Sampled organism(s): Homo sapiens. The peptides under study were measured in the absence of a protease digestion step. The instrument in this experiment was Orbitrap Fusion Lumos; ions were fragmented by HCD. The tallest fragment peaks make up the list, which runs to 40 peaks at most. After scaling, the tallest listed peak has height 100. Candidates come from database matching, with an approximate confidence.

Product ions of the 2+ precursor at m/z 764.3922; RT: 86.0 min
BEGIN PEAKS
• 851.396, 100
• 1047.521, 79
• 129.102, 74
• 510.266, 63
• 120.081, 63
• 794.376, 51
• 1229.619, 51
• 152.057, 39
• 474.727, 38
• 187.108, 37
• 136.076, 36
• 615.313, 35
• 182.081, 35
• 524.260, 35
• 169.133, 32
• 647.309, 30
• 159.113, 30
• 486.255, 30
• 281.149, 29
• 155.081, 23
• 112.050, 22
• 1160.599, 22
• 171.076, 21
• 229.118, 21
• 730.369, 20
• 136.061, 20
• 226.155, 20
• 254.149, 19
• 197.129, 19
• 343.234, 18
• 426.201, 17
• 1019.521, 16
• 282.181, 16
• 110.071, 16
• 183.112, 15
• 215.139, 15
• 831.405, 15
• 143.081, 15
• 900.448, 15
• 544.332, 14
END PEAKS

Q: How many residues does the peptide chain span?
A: A total of 13 residues.

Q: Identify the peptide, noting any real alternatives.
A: M[Oxidation]KEEIFGPVLSVY - 99%

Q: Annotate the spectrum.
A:
182.081	y_1
281.149	y_2
647.309	b_5
794.376	b_6
851.396	b_7
426.201	b_7++
474.727	b_8++
1047.521	b_9
524.260	b_9++
1160.599	b_10
1229.619	b_11-H2O
615.313	b_11-H2O++
1019.521	a_9
155.081	internal GP
159.113	internal SV-CO
169.133	internal PV-CO
187.108	internal SV
197.129	internal PV
254.149	internal GPV
120.081	imm. F
136.076	imm. Y

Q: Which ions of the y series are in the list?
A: y1 and y2.

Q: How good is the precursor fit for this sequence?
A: m/z (calc) = 764.3918; error = +0.5 ppm.

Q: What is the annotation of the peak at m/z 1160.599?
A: What appears at m/z 1160.599 is b_10, namely the first 10 residues (MKEEIFGPVL), charge 1+.

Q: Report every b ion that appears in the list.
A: b5, b6, b7, b8, b9 and b10.